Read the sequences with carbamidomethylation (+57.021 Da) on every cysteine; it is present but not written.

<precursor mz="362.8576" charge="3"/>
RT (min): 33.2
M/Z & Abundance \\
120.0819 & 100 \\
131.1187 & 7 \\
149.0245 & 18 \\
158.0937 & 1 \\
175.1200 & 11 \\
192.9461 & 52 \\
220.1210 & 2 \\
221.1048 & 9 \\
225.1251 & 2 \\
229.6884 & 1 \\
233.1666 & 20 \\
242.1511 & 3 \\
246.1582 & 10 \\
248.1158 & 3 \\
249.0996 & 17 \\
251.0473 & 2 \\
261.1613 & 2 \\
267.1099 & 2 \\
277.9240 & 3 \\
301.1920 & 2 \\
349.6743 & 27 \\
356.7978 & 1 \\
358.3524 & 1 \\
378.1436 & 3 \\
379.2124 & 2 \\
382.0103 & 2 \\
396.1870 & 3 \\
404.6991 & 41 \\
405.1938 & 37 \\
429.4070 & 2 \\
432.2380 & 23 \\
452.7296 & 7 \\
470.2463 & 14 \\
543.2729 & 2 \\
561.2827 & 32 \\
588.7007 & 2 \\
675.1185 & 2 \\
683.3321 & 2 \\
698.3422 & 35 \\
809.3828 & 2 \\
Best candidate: FLQHEWAR, low, 50% or FIQHEWAR, low, 50%
These differ only by I and L, which have the same mass.
Fragment matches, taking the likeliest candidate: 120.0819 [imm. F], 404.6991 [y6-H2O++], 405.1938 [y6-NH3++], 698.3422 [y5], 561.2827 [y4], 349.6743 [y5++], 432.2380 [y3], 233.1666 [a2], 249.0996 [HE-H2O internal], 470.2463 [y7++], 175.1200 [y1], 246.1582 [y2], 242.1511 [LQ internal], 543.2729 [y4-H2O], 379.2124 [LQH internal], 261.1613 [b2], 267.1099 [HE internal], 158.0937 [y1-NH3]

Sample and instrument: The sample material stems from Homo sapiens. Dissociation method: HCD.